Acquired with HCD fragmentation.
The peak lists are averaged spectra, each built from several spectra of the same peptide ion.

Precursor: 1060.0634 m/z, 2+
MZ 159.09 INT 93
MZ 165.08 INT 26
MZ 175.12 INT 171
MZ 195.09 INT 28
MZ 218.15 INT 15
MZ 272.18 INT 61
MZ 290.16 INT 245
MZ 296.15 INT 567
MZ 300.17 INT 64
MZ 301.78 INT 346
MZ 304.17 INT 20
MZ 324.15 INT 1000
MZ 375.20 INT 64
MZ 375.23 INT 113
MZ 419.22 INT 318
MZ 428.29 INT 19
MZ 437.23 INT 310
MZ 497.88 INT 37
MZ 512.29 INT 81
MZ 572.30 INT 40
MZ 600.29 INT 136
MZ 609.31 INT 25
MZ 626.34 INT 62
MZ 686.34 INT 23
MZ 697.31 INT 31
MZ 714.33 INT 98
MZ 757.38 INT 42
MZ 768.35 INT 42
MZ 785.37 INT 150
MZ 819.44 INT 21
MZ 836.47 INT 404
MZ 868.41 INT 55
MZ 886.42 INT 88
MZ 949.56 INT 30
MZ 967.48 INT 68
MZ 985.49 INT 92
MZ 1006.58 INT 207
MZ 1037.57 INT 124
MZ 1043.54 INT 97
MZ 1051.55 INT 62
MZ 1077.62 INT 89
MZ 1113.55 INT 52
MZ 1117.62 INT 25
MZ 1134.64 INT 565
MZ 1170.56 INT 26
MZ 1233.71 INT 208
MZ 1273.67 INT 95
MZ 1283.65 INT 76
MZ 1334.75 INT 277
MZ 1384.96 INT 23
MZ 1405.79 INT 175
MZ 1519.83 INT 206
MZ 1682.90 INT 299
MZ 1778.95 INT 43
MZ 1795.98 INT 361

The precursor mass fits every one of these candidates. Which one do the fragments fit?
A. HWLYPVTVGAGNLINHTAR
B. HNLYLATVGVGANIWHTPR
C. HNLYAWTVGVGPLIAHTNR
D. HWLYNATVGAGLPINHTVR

D, peptide HWLYNATVGAGLPINHTVR. The number of matched b and y ions is 7 for A, 3 for B, 8 for C and 25 for D.

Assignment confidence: 99%
Fragment matches: 324.15 [b2] | 296.15 [a2] | 1134.64 [y11] | 836.47 [y7] | 1795.98 [y17] | 419.22 [b3-H2O] | 437.23 [b3] | 1682.90 [y16] | 1334.75 [y13] | 1233.71 [y12] | 1006.58 [y9] | 1519.83 [y15] | 1405.79 [y14] | 175.12 [y1] | 785.37 [b6] | 600.29 [b4] | 375.23 [y3] | 714.33 [b5] | 159.09 [W immonium] | 985.49 [b8] | 1077.62 [y10] | 886.42 [b7] | 512.29 [y4] | 1283.65 [b12] | 967.48 [b8-H2O] | 300.17 [internal WL] | 1051.55 [prec-NH3++] | 626.34 [y5] | 272.18 [internal WL-CO] | 868.41 [b7-H2O] | 1113.55 [b10] | 1778.95 [y17-NH3] | 757.38 [a6] | 768.35 [b6-NH3] | 572.30 [a4] | 697.31 [b5-NH3] | 949.56 [y8] | 1170.56 [b11] | 1117.62 [y11-NH3] | 609.31 [y5-NH3] | 686.34 [a5] | 819.44 [y7-NH3]